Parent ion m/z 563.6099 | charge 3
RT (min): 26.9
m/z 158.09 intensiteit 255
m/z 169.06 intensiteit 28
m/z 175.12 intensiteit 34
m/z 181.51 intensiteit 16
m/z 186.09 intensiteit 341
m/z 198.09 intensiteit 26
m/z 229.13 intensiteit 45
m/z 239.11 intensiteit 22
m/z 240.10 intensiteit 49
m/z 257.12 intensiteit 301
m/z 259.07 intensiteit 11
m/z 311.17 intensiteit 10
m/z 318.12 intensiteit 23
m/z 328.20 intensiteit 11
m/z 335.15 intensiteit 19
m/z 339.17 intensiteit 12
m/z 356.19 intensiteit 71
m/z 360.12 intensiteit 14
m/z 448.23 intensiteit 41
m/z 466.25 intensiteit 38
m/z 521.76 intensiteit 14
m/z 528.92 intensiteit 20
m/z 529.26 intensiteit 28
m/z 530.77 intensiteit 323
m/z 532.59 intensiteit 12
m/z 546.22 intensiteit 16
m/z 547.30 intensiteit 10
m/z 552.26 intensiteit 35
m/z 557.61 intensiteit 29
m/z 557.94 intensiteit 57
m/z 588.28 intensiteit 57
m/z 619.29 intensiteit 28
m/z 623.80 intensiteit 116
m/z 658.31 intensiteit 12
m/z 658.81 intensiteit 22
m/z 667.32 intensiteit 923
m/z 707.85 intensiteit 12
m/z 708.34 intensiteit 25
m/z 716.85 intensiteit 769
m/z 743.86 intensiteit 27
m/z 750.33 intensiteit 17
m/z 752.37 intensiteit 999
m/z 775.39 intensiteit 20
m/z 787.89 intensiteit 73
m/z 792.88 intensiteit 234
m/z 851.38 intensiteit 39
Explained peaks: a2 (158.09), b2-NH3 (169.06), y1 (175.12), b2 (186.09), a3 (229.13), b3-H2O (239.11), b3-NH3 (240.10), b3 (257.12), y2-NH3 (318.12), a4 (328.20), y2 (335.15), b4-NH3 (339.17), b4 (356.19), y3 (448.23), y7++ (466.25), y8-H2O++ (521.76), y8++ (530.77), y4 (547.30), p-H2O+++ (557.61), p-NH3+++ (557.94), y9++ (588.28), y10++ (623.80), y11-H2O++ (658.31), y11-NH3++ (658.81), y11++ (667.32), y12-H2O++ (707.85), y12-NH3++ (708.34), y12++ (716.85), y13-NH3++ (743.86), y13++ (752.37), y6 (775.39), y14++ (787.89)
Peptide: NAAVSADERNNVIC(+57.02)R
Match probability: 99%
Modifications: carbamidomethylation on C14
Calculated mass: 1687.8060 Da
Precursor mass error: +1.1 ppm
Bond coverage: 13 of 14
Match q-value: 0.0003
Order not shown by the fragments: none

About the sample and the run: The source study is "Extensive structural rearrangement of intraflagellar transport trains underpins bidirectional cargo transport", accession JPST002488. The sample is from Chlamydomonas reinhardtii. Recorded for this sample: strain: CC-4422 (dhc1b-3, mt+); genotype: dhc1b-3 temperature-sensitive dynein-2 heavy chain mutant; material: cilia; treatment: 34 °C for 10 hours, in situ DSSO cross-linking; medium: Tris-acetate-phosphate (TAP); extract: DSSO cross-linked peptides, size exclusion chromatography fraction; fraction: SEC B12. Protein digestion was performed with trypsin. The peptides were measured on Orbitrap Eclipse.